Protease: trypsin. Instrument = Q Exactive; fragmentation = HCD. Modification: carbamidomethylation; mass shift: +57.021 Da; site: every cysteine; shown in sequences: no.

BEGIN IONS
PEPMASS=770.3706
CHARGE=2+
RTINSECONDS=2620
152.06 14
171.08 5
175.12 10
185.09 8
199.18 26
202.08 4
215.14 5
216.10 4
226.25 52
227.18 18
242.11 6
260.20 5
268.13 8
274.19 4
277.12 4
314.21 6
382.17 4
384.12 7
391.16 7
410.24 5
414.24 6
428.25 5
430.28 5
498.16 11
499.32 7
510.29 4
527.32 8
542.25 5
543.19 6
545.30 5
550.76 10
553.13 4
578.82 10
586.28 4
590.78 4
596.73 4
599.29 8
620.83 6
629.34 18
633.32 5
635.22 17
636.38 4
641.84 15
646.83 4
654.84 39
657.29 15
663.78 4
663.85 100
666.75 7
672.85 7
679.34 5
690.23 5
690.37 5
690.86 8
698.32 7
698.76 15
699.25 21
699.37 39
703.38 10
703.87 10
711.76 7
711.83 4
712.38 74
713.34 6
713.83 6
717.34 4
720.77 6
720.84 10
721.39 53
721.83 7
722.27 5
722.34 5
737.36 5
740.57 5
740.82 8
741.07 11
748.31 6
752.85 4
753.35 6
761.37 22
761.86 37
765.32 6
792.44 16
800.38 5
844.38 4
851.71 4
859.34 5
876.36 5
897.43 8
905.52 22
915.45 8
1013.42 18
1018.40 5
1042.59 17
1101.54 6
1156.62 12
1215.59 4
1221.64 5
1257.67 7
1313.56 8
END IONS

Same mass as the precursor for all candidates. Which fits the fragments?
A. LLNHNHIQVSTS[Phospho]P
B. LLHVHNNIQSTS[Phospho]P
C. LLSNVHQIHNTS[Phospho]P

The answer is LLSNVHQIHNTS[Phospho]P, option C. b and y ions matched: 9 for A, 9 for B and 20 for C.

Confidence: 99%
Identified fragments: [(663.85, "b12-H3PO4^2"), (761.86, "p-NH3^2"), (199.18, "a2"), (761.37, "p-H2O^2"), (905.52, "b8"), (227.18, "b2"), (1013.42, "y8"), (629.34, "b11^2"), (635.22, "y5"), (1042.59, "b9"), (792.44, "b7"), (657.29, "y11^2"), (1156.62, "b10"), (498.16, "y4"), (578.82, "b10^2"), (185.09, "y2-H3PO4"), (527.32, "b5"), (915.45, "y8-H3PO4"), (1313.56, "y11"), (499.32, "a5"), (1257.67, "b11"), (384.12, "y3"), (748.31, "y6"), (314.21, "b3"), (620.83, "b11-NH3^2"), (713.83, "y12^2"), (414.24, "int. LSNV"), (859.34, "y7-NH3"), (410.24, "b4-H2O"), (428.25, "b4"), (876.36, "y7"), (216.10, "int. NT"), (510.29, "b5-NH3"), (202.08, "int. SN"), (1215.59, "y11-H3PO4")]